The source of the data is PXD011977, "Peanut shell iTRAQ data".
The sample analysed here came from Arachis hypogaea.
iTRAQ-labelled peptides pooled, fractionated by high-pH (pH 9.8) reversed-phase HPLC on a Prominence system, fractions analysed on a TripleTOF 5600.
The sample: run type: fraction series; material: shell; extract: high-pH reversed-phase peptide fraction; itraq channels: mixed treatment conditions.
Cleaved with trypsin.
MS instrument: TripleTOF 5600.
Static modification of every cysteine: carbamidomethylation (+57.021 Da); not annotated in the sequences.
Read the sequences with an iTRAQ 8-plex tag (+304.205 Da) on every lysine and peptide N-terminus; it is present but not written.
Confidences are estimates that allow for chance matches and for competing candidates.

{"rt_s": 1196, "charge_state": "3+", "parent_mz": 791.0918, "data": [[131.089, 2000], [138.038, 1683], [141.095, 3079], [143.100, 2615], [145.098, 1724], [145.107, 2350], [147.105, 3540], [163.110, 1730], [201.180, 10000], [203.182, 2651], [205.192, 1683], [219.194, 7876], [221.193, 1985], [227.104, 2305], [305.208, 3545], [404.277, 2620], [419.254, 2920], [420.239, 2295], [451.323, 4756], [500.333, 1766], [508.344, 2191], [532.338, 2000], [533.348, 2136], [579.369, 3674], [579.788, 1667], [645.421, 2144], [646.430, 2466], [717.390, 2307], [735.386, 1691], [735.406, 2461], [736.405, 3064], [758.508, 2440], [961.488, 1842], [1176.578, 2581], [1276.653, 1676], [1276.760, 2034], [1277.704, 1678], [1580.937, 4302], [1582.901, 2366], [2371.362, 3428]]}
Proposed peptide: TQSNPENTVGVLTM(ox)AGK
Match confidence: 90%
Alternatives: n/a
Calculated mass: 2370.2674 Da
Mass error: -5.8 ppm
Backbone bonds with an ion: 6 of 16
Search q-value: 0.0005
Assignments:
  451.323 y1
  508.344 y2
  579.369 y3
  717.390 b4-H2O
  735.386 b4
  961.488 b6
  1176.578 b8